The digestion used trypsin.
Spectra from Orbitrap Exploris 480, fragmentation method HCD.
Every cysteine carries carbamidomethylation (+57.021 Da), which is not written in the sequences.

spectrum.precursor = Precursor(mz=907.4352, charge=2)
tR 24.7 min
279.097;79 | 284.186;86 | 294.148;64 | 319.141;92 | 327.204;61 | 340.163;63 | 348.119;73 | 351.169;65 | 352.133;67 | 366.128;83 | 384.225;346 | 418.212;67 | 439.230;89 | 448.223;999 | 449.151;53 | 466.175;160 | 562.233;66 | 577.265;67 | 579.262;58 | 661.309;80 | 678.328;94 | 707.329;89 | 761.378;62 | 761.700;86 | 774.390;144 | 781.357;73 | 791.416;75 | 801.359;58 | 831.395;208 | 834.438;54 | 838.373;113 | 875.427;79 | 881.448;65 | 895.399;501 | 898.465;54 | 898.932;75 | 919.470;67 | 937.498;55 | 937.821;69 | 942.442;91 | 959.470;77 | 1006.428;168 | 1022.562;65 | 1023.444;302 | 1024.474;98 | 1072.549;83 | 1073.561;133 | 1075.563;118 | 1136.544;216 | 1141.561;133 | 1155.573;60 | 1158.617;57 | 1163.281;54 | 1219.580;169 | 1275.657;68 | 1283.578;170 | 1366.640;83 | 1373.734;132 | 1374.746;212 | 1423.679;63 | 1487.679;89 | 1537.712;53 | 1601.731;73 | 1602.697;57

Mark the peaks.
{"294.148": "y2 +M[Oxidation]K", "351.169": "y3 +G", "448.223": "y4 +P", "577.265": "y5 +E", "781.357": "y7 +GF", "838.373": "y8 +G", "895.399": "y9 +G", "1136.544": "y11 +IQ", "1283.578": "y12 +M[Oxidation]", "1487.679": "y14 +GF", "801.359": "y15^2+ +N", "327.204": "b3 +VIN", "384.225": "b4 +G", "678.328": "b6 +FM[Oxidation]", "791.416": "b7 +I", "919.470": "b8 +Q", "1366.640": "b13", "831.395": "y9-64", "1006.428": "y10-17", "1072.549": "y11-64", "1537.712": "y15-64", "661.309": "b6-17", "774.390": "b7-17", "959.470": "b9-17", "1219.580": "b12-18", "898.932": "prec-17^2+", "319.141": "int(NGF)", "352.133": "int(GFM[Oxidation])", "466.175": "int(NGFM[Oxidation])"}

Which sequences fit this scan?
* VINGFM[Oxidation]IQGGGFEPGM[Oxidation]K: 99%

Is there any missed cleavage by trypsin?
None present.

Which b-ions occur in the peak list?
b3, b4, b6, b7, b8 and b13.

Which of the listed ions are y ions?
y2, y3, y4, y5, y7, y8, y9, y11, y12, y14 and y15.